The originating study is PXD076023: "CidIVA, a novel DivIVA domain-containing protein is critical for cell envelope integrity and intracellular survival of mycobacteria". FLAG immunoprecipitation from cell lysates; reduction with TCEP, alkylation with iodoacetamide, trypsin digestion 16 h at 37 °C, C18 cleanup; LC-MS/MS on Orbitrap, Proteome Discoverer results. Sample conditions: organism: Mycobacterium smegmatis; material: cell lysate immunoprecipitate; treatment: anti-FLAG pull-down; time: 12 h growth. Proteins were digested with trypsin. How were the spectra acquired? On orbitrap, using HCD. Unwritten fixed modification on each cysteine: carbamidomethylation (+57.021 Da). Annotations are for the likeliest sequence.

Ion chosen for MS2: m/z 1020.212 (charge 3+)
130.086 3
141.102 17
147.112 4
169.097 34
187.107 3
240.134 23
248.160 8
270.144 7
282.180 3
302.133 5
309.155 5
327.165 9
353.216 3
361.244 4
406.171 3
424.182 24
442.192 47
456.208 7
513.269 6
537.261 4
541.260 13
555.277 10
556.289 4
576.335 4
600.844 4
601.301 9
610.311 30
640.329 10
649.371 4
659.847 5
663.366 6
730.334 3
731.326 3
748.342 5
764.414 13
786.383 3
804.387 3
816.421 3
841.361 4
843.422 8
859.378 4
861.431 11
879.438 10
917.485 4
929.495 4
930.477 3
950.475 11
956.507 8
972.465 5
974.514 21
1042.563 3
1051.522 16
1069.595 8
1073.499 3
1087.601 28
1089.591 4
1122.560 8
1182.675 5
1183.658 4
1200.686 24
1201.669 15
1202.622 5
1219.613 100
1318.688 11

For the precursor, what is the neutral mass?
Multiplying (m/z − 1.00728) by 3 gives a neutral mass of 3057.614 Da.

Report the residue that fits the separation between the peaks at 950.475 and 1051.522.
The observed gap, 101.047, agrees with the residue mass of threonine (T), 101.048.

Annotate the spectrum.
y1 +K 147.11
y2 +T 248.16
y3 +L 361.24
y5 +SQ 576.34
y6 +S 663.37
y7 +T 764.41
y8 +D 879.44
y9 +A 950.48
y10 +T 1051.52
y11 +A 1122.56
y12 +P 1219.61
y12++ 610.31
y13 +V 1318.69
y13++ 659.85
b8 861.43
b9 +L 974.51
b10 +L 1087.60
b11 +L 1200.69
y1-NH3 130.09
y12-H2O++ 601.30
b8-H2O 843.42
b9-H2O 956.51
b10-H2O 1069.60
b11-H2O 1182.68
int PA-CO 141.10
int PA 169.10
int PAA 240.13
int PAT 270.14
int LPA 282.18
int SDV 302.13
int PAAS 327.17
int LPAA 353.22
int PAASD 442.19
int PATAD 456.21
int PAASDV 541.26

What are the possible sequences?
LGLTFDDVLLLPAASDVVPATADTSSQLTK
P(correct): 99%

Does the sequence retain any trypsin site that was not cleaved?
Missed cleavages: none.